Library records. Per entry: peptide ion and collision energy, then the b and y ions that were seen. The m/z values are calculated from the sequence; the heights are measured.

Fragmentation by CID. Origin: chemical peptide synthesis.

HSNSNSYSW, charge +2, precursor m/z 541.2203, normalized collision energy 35
205.0972	57	y1
225.0982	1	b2
292.1292	66	y2
314.1277	2	b6^2
339.1411	2	b3
426.1732	6	b4
439.1754	16	b8^2
455.1925	11	y3
627.2481	15	b6
656.2675	2	y5
743.2995	5	y6
790.3115	86	b7
857.3424	1	y7
877.3435	100	b8
944.3745	1	y8

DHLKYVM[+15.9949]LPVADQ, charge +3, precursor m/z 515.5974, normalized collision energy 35
147.0764	2	y1
253.0931	1	b2
262.1034	10	y2
329.1714	1	b5^2
333.1405	4	y3
366.1772	1	b3
378.7056	1	b6^2
432.2089	1	y4
452.2233	1	b7^2
494.2722	2	b4
508.7653	1	b8^2
529.2617	1	y5
557.2917	2	b9^2
590.3076	1	y10^2
606.8259	41	b10^2
642.3445	78	b11^2
642.3457	78	y6
646.8496	1	y11^2
657.3355	1	b5
699.8579	100	b12^2
715.3790	1	y12^2
756.4039	1	b6
789.3811	1	y7
888.4495	1	y8
903.4393	1	b7
1016.5234	1	b8
1113.5762	1	b9

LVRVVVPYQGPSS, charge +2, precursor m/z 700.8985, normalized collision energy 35
213.1598	1	b2
290.1347	2	y3
347.1561	4	y4
369.2609	2	b3
463.7947	1	b8^2
468.3293	1	b4
475.2147	4	y5
527.8240	1	b9^2
556.3348	1	b10^2
567.3977	12	b5
594.8222	1	y11^2
604.8611	1	b11^2
638.2780	1	y6
644.3564	1	y12^2
648.3771	6	b12^2
666.4661	100	b6
735.3308	92	y7
763.5189	1	b7
834.3992	12	y8
926.5822	5	b8
933.4677	1	y9
1032.5360	2	y10
1054.6407	12	b9
1111.6622	4	b10
1188.6372	1	y11

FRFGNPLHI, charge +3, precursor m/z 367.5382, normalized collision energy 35
132.1019	1	y1
135.0840	1	y2^2
152.5920	1	b2^2
226.1263	1	b3^2
240.1525	100	y4^2
254.6370	1	b4^2
269.1608	3	y2
304.1768	4	b2
311.6584	40	b5^2
325.6847	1	y6^2
360.1848	1	b6^2
382.2449	5	y3
399.2189	4	y7^2
416.7269	1	b7^2
451.2452	1	b3
477.2694	3	y8^2
479.2976	72	y4
485.2563	7	b8^2
508.2667	19	b4
593.3406	1	y5
622.3096	16	b5
650.3621	1	y6
719.3624	1	b6
797.4304	1	y7
832.4464	1	b7

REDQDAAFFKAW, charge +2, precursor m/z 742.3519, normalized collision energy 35
276.1343	13	y2
286.1510	1	b2
358.1539	1	b6^2
385.2052	1	y6^2
393.6725	1	b7^2
401.1779	13	b3
404.2292	7	y3
467.2067	2	b8^2
478.2372	1	y8^2
529.2365	2	b4
540.7409	2	b9^2
542.2665	1	y9^2
551.2977	8	y4
604.7884	7	b10^2
640.3069	100	b11^2
644.2634	23	b5
664.3013	1	y11^2
698.3661	5	y5
715.3005	8	b6
769.4032	2	y6
786.3376	20	b7
840.4403	11	y7
933.4061	43	b8
955.4672	1	y8
1080.4745	59	b9
1083.5258	5	y9
1198.5527	1	y10
1208.5695	13	b10
1279.6066	1	b11
1327.5953	1	y11

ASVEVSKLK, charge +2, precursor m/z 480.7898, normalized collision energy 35
147.1128	8	y1
159.0764	8	b2
238.1656	1	y4^2
258.1448	9	b3
260.1969	15	y2
351.1951	3	b7^2
352.2211	4	y6^2
387.1874	24	b4
388.2918	11	y3
401.7553	100	y7^2
445.2713	39	y8^2
475.3239	21	y4
486.2558	2	b5
573.2878	4	b6
574.3923	64	y5
701.3828	9	b7
703.4349	85	y6
802.5033	21	y7
814.4669	25	b8
889.5353	2	y8

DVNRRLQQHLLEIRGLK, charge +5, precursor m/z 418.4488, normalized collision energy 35
130.6021	12	y2^2
147.1128	8	y1
158.4447	1	y4^3
159.1128	1	y3^2
196.1394	1	y5^3
214.4541	1	b5^3
215.1026	13	b2
237.1634	2	y4^2
239.1535	1	y6^3
243.1270	12	b4^2
252.1488	1	b6^3
260.1969	2	y2
317.2183	6	y3
329.1456	2	b3
337.5212	1	b8^3
377.7196	7	b6^2
402.9154	14	y10^3
414.7687	1	y7^2
420.9022	21	b10^3
441.7488	15	b7^2
445.6016	16	y11^3
458.5969	100	b11^3
471.3108	39	y8^2
473.3195	10	y4
483.2963	8	y12^3
485.2467	4	b4
535.3300	6	y13^3
539.8402	17	y9^2
586.4035	27	y5
587.3637	20	y14^3
591.3395	4	b14^3
603.8695	2	y10^2
610.3466	9	b15^3
625.3780	2	y15^3
630.8496	34	b10^2
641.3478	1	b5
648.0413	2	b16^3
658.4008	1	y16^3
687.3917	9	b11^2
715.4461	14	y6
724.4408	1	y12^2
751.9130	2	b12^2
754.4318	1	b6
802.4914	1	y13^2
808.4550	1	b13^2
828.5302	3	y7
880.5419	1	y14^2
882.4904	1	b7
886.5056	1	b14^2
941.6143	1	y8
971.5583	1	b16^2
987.0976	1	y16^2
1010.5490	1	b8
1078.6731	1	y9
1147.6079	1	b9